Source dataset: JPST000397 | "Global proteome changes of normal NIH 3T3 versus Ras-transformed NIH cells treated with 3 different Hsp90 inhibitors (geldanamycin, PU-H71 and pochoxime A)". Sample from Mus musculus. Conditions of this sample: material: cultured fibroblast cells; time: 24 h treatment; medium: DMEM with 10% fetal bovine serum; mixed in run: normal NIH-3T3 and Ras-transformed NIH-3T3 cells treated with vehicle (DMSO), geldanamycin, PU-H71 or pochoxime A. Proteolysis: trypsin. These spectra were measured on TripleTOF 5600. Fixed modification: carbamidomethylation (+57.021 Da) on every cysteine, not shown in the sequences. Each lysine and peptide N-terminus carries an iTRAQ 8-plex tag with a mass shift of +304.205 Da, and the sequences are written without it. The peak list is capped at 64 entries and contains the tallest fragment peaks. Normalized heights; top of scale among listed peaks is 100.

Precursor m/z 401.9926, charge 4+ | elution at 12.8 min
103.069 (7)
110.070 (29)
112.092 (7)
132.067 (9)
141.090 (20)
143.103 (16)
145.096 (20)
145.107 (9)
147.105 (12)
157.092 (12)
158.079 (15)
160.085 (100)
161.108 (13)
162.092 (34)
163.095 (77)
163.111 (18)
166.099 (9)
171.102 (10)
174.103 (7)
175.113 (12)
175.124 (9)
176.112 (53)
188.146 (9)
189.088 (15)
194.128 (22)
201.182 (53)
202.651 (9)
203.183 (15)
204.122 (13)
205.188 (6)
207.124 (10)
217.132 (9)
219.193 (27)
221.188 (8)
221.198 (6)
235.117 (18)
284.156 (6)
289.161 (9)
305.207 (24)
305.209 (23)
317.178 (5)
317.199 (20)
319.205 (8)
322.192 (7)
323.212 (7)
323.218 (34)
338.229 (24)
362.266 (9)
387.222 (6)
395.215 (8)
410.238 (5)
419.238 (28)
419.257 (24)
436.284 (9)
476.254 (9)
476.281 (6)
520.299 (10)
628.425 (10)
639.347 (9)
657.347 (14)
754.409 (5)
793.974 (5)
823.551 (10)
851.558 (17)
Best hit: NKPHTPFR - 90%
Monoisotopic mass: 1603.9408 Da | Error: +0.3 ppm | Share of listed intensity explained: 13% | Measured neutral mass: 1603.941 Da
Identified fragments: 110.070 H immonium | 322.192 y2 | 419.238 y3 | 419.257 b1 | 639.347 y5-H2O | 657.347 y5 | 754.409 y6 | 823.551 a2 | 851.558 b2